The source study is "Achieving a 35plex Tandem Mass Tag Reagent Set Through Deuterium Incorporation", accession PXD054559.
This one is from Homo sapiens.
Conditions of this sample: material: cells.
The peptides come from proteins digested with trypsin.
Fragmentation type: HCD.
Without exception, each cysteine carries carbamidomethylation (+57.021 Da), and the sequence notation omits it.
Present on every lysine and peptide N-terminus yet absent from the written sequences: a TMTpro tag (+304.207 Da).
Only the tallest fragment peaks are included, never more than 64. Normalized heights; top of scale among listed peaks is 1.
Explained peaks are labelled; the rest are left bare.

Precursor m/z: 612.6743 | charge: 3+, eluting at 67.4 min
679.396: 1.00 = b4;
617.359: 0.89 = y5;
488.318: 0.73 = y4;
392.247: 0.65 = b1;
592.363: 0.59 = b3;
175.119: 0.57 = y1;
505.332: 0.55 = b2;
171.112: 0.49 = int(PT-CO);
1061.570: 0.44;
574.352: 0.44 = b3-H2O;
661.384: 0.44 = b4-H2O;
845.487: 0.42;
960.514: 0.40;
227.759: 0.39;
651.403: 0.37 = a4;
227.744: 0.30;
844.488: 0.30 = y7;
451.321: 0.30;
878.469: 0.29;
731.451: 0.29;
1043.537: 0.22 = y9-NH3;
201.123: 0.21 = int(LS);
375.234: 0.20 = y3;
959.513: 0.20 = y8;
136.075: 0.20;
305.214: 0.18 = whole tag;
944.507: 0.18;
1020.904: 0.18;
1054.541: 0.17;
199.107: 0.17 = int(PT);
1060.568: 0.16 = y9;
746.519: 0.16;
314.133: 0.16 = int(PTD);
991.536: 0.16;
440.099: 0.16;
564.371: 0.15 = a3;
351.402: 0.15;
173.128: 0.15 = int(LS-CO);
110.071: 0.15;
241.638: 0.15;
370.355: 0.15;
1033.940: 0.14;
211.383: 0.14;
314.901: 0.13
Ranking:
1) SLSSPTDNLELSLR [99%]
Elemental formula: C72[13C]7H135N19[15N]2O28 | Mass error: +2.7 ppm | Bond coverage: 11 of 13 | Taxon: Homo sapiens | Neutral mass: 1835.001 Da | Order not shown by the fragments: N8-L9, S12-L13